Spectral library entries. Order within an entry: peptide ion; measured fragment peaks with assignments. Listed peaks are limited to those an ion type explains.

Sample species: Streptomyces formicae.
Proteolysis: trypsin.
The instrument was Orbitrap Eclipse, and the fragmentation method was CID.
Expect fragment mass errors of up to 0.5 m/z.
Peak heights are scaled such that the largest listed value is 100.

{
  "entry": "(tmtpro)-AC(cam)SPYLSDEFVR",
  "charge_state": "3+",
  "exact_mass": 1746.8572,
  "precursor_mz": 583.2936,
  "peaks": [[884.41, 11, "b5 13C"], [883.39, 48, "b5"], [865.39, 30, "y7 or b5-H2O"], [787.45, 27, "b11 2+"], [753.37, 32, "y6 13C"], [752.34, 100, "y6"], [737.75, 23, "b10 2+"], [665.36, 31, "y5"], [664.25, 17, "b9 2+"], [624.35, 17, "b3 13C"], [623.35, 59, "b3"], [550.31, 25, "y4"], [542.21, 32, "b7 2+"], [498.70, 96, "b6 2+"], [433.24, 17, "y7 2+"], [421.27, 11, "y3"], [274.19, 9, "y2"]]
}
Chance of being right: 99%

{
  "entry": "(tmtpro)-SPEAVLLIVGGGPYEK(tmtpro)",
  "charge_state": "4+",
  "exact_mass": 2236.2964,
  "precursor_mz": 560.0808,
  "peaks": [[788.42, 6, "b5"], [699.39, 8, "b12 2+"], [670.89, 13, "b11 2+"], [668.79, 15, "y10 2+"], [642.38, 50, "b10 2+"], [613.90, 92, "b9 2+"], [612.44, 26, "y9 2+"], [580.36, 10, "y2"], [564.33, 15, "b8 2+"], [506.32, 100, "y7 2+"], [489.27, 9, "b2"], [477.82, 61, "y6 2+"], [471.26, 4, "b2-H2O"], [452.35, 5, "y1 13C"], [451.31, 87, "y1"], [449.36, 25, "y5 2+"], [420.75, 9, "y4 2+"]]
}
Chance of being right: 99%

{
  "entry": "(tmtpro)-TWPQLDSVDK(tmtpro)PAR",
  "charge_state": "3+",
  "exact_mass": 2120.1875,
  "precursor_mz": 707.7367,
  "peaks": [[1347.68, 18, "b9 13C"], [1346.64, 37, "b9"], [1191.65, 8, "y8"], [1076.62, 6, "y7"], [1046.51, 11, "b6 13C"], [1045.58, 44, "b6"], [974.03, 13, "b12 2+"], [889.97, 33, "b10 2+"], [858.37, 22, "y12 2+"], [775.48, 20, "y4"], [765.59, 32, "y11 2+"], [592.32, 19, "b2"], [538.92, 100, "y7 2+"], [406.33, 10, "b1"], [388.25, 77, "y4 2+"], [343.17, 13, "y3"]]
}
Chance of being right: 99%

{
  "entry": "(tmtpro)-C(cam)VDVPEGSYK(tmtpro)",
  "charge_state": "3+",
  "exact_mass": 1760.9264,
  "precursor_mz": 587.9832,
  "peaks": [[779.44, 60, "b4 13C"], [778.42, 100, "b4"], [758.40, 10, "y4"], [701.43, 9, "y3"], [680.24, 6, "b3 13C"], [679.39, 10, "b3"], [656.79, 21, "b9 2+"], [647.27, 30, "b9-H2O 2+"], [615.41, 13, "y2 13C"], [614.36, 27, "y2"], [574.76, 18, "b8 2+"], [531.30, 16, "b7 2+"], [492.76, 95, "y6 2+"], [452.29, 28, "y1 13C"], [451.36, 90, "y1"], [438.21, 7, "b5 2+"]]
}
Chance of being right: 99%

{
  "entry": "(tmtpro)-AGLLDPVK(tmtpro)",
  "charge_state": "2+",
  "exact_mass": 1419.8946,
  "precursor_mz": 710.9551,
  "peaks": [[1046.64, 1, "y7 13C"], [1045.66, 9, "y7"], [988.67, 3, "y6"], [970.62, 9, "b7"], [875.56, 7, "y5"], [775.42, 12, "b5 13C"], [774.48, 100, "b5"], [762.49, 12, "y4"], [701.95, 5, "p-H2O 2+"], [659.49, 14, "b4"], [648.41, 9, "y3 13C"], [647.46, 98, "y3"], [550.43, 1, "y2"], [546.36, 10, "b3"], [518.36, 2, "a3"], [451.31, 15, "y1"], [376.24, 5, "b1"], [348.23, 1, "a1"]]
}
Chance of being right: 99%